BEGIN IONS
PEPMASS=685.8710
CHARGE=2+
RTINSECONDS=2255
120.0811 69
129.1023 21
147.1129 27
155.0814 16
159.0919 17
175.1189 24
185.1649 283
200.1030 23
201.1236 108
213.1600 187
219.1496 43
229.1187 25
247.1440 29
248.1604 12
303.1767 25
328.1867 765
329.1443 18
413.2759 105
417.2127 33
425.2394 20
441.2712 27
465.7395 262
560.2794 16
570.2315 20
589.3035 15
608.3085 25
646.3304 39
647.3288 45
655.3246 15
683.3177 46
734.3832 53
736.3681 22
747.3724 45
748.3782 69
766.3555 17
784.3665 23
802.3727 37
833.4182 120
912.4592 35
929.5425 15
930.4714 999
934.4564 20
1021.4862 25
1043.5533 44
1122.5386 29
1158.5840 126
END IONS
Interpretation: VIDIPPQSC(+57.02)ITK
Conf.: almost certain
Modified residues: carbamidomethylation on C9 | Molecular formula: C60H103N15O19S | Precursor mass error: -0.1 ppm | Matched intensity: 81% | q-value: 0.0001 | From protein: Uncharacterized protein slr1128 (slr1128, P72655) | Species: Synechocystis sp.
Annotated peaks:
  147.1129 y1
  248.1604 y2
  608.3085 y5
  736.3681 y6
  833.4182 y7
  417.2127 y7^2
  930.4714 y8
  465.7395 y8^2
  1043.5533 y9
  1158.5840 y10
  213.1600 b2
  328.1867 b3
  441.2712 b4
  129.1023 y1-18
  912.4592 y8-18
  185.1649 a2
  413.2759 a4
  201.1236 int ID-28
  229.1187 int ID
  570.2315 int PPQSC(+57.02)
  683.3177 int PPQSC(+57.02)I

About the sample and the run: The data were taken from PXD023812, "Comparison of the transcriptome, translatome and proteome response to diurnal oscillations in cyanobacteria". Origin (species): Synechocystis sp. PCC 6803 substr. GT-I. Bead-beating lysis in 8 M urea/TEAB, DTT/CAA reduction-alkylation, Lys-C then trypsin digestion, C18 Sep-Pak cleanup; nanoLC on 50 cm C18 column, 90 min gradient, Q Exactive HF data-dependent Top 8 acquisition. Sample details: strain: PCC 6803 substrain GT-I; material: cells; medium: BG-11; setting: turbidostat photobioreactor, artificial day-night light regime, 7% CO2. Cleaved with trypsin. Instrument: Q Exactive HF, HCD.